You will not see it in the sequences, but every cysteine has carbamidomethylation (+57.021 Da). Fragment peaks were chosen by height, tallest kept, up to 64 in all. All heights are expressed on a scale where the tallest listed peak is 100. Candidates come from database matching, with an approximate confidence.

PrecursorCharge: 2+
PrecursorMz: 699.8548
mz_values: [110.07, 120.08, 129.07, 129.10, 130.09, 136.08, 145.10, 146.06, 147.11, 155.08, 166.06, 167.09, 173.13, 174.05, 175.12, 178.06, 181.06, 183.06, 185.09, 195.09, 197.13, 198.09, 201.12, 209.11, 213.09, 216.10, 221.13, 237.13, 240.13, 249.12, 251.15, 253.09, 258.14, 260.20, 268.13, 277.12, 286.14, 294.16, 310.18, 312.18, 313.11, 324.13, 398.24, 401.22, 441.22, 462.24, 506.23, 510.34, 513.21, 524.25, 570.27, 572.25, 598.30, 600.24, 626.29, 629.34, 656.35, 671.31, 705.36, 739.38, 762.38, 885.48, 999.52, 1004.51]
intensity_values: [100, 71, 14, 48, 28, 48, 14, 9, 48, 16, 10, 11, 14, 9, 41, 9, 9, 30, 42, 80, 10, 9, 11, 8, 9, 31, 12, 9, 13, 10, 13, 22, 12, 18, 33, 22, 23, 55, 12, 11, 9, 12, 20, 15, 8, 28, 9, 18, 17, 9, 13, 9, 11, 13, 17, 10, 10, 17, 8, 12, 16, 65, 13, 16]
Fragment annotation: 147.11 y(1) +K | 260.20 y(2) +L | 510.34 y(4) +HL | 885.48 y(7) +PYD | 999.52 y(8) +N | 185.09 b(2) +(ac)-AA | 286.14 b(3) +T | 129.10 y(1)-H2O | 130.09 y(1)-NH3 | 268.13 b(3)-H2O | 258.14 a(3) | 513.21 internal PYDH | 626.29 internal PYDHL | 739.38 internal PYDHLL | 110.07 imm H | 136.08 imm Y
First choice: (ac)-AATNNPYDHLLK
Assignment confidence: 99%
Modifications: acetylation on the N-terminus
Chemical formula: C62H95N17O20
Monoisotopic mass: 1397.6939 Da
Error: +0.8 ppm
Bonds covered: 7 of 11
Measured neutral mass: 1397.695 Da

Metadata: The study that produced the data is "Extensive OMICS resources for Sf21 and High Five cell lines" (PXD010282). Species listed for the study: Spodoptera frugiperda and Trichoplusia ni. Digest: trypsin. Processing: isotope clusters collapsed and converted to charge 1; other peaks left as measured.